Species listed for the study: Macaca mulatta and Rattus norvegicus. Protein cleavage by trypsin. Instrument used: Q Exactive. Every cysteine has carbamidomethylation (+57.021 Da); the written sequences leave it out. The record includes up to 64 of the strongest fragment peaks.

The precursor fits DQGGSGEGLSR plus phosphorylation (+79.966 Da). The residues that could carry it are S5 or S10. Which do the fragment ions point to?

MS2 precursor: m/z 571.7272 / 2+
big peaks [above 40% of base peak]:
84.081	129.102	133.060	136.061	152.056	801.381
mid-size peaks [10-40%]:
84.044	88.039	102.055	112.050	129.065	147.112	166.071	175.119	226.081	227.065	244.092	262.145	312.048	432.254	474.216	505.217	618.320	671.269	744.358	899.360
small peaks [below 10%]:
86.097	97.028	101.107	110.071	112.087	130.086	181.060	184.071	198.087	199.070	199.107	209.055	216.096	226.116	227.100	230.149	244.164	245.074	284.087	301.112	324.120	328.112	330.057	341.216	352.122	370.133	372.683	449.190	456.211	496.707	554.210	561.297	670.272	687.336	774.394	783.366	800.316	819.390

S5 carries the modification: DQGGS[Phospho]GEGLSR. The ions y4 at 432.254, y5 at 561.297 and y6 at 618.320 fit S5 and not S10.

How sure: 99%
Explained peaks:
y1: 175.119
y4: 432.254
y5: 561.297
y6: 618.320
y9: 899.360
b2: 244.092
b3: 301.112
y7-98: 687.336
y8-98: 744.358
y8-98(2+): 372.683
y9-98: 801.381
b2-18: 226.081
b2-17: 227.065
b3-17: 284.087
a1: 88.039
a2: 216.096
imm. E-18: 84.044
imm. L/I: 86.097
imm. E: 102.055
imm. R-17: 112.087